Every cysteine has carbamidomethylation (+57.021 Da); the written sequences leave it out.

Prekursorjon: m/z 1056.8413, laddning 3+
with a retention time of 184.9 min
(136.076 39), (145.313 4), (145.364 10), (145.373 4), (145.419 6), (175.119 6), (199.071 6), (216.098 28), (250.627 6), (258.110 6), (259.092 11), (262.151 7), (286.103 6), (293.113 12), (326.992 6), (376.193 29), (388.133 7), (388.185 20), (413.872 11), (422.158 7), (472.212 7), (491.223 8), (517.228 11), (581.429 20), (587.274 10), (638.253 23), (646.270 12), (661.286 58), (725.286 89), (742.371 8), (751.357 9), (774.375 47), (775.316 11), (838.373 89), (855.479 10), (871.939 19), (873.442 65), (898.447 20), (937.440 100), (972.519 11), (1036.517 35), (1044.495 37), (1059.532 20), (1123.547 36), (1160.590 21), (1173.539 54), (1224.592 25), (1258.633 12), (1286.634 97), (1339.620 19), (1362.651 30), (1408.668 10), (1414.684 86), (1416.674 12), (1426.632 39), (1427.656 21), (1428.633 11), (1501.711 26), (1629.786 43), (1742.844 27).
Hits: {"[Gln->pyro-Glu]-QLYEEEIRELQSQISDTSVVLSM[Oxidation]DNSR": "99%"}
Modifications: cyclisation to pyroglutamate on the N-terminus and oxidation on M23; Chemical formula: C132H214N36O52S; Theoretical neutral mass: 3167.4929 Da; Intensity explained: 86%; Bonds covered: 23 of 26; Source protein: Keratin, type II cytoskeletal 8 (KRT8, P05787); Measured neutral mass: 3167.502 Da; Order not fixed by the main ion series: Q1-Y3, I7-R8
Peak annotations: imm Y 136.076, y1 175.119, int QS 216.098, int EE 259.092, y2 262.151, int YE 293.113, y3 376.193, int EEE 388.133, b3 388.185, int YEE 422.158, y4 491.223, b4 517.228, b9²⁺ 587.274, y5 638.253, b5 646.270, y6-CH4SO 661.286, y6 725.286, b12-H2O²⁺ 742.371, b12²⁺ 751.357, y7-CH4SO 774.375, b6 775.316, y7 838.373, b14²⁺ 871.939, y8-CH4SO 873.442, y8 937.440, y9 1036.517, b8 1044.495, y10 1123.547, y11-CH4SO 1160.590, b9 1173.539, y11 1224.592, a10 1258.633, b10 1286.634, y12 1339.620, y13-CH4SO 1362.651, b11 1414.684, y13 1426.632, b12 1501.711, b13 1629.786, b14 1742.844

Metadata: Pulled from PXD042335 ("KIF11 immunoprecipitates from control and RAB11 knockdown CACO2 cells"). The sample was taken from Homo sapiens. Recorded for this sample: strain: Caco2; material: cell lysate immunoprecipitate; genotype: RAB11 knockdown; treatment: anti-KIF11 immunoprecipitation. Protein digestion was performed with trypsin. Which instrument and fragmentation? Q Exactive HF and HCD.